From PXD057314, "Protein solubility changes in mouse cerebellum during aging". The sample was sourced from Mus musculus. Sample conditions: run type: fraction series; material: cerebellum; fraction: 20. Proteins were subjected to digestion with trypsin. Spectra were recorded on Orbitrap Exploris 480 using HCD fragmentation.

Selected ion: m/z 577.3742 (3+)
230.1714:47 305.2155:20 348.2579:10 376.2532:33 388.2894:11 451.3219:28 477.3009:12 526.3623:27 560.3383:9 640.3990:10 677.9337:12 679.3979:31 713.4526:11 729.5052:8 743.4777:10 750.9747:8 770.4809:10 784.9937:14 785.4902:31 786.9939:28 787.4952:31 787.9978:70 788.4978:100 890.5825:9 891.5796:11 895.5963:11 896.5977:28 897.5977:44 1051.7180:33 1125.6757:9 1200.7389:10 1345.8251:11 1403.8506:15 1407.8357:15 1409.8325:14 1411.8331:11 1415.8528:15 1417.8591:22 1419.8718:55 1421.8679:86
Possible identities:
  [+304.2071]-ATTTPAK[+304.2071]K[+304.2071] [firm]
Modified residues: a TMTpro tag on the N-terminus, a TMTpro tag on K7 and a TMTpro tag on K8
Bond coverage: 4 of 7
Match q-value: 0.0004
Taxon: Mus musculus
Order not shown by the fragments: P5-K7
Peak assignments: [(305.2155, "tag ion"), (348.2579, "a1+"), (376.2532, "b1+"), (451.3219, "y1+"), (477.3009, "b2+"), (526.3623, "y4++"), (560.3383, "b3-H2O+"), (640.3990, "b7++"), (677.9337, "y7++"), (679.3979, "b4+"), (1051.7180, "y4+")]